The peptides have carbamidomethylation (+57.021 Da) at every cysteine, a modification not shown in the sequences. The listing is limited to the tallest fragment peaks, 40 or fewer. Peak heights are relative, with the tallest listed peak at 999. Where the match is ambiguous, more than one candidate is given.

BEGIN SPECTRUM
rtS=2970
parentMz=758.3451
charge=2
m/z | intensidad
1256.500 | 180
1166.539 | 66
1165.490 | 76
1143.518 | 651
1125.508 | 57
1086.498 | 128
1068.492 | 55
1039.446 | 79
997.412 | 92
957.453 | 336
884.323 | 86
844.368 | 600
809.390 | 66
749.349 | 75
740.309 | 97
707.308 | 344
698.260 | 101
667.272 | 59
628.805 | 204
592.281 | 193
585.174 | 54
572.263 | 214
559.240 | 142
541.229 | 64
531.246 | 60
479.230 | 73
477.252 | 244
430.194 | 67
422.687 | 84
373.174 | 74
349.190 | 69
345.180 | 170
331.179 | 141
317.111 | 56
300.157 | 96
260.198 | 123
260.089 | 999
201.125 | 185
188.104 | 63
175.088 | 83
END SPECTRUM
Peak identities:
* 260.198 = y2 +IK
* 477.252 = y4 +GC
* 592.281 = y5 +D
* 707.308 = y6 +D
* 844.368 = y7 +H
* 422.687 = y7 2+
* 957.453 = y8 +L
* 479.230 = y8 2+
* 1086.498 = y9 +E
* 1143.518 = y10 +G
* 572.263 = y10 2+
* 628.805 = y11 2+ +I
* 260.089 = b3 +SGD
* 373.174 = b4 +I
* 430.194 = b5 +G
* 559.240 = b6 +E
* 809.390 = b8 +LH
* 1039.446 = b10 +DD
* 1256.500 = b12 +GC
* 1068.492 = y9-H2O
* 1125.508 = y10-H2O
* 541.229 = b6-H2O
* 345.180 = a4
* 531.246 = a6
* 300.157 = int IGE
Hits:
1. SGDIGELHDDGCIK - 0.99
Modifications: only the fixed ones | Elemental formula: C61H98N18O25S | Precursor mass error: +5.6 ppm | Bonds covered: 9 of 13 | Neutral mass: 1514.676 Da

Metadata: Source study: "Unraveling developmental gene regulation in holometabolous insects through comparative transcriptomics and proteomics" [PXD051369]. Taxon: Bombyx mori. Recorded for this sample: material: whole animal; time: egg, freshly laid (white); stage: egg. The proteins had been digested by trypsin. The instrument in this experiment was Orbitrap Exploris 480; ions were fragmented by HCD.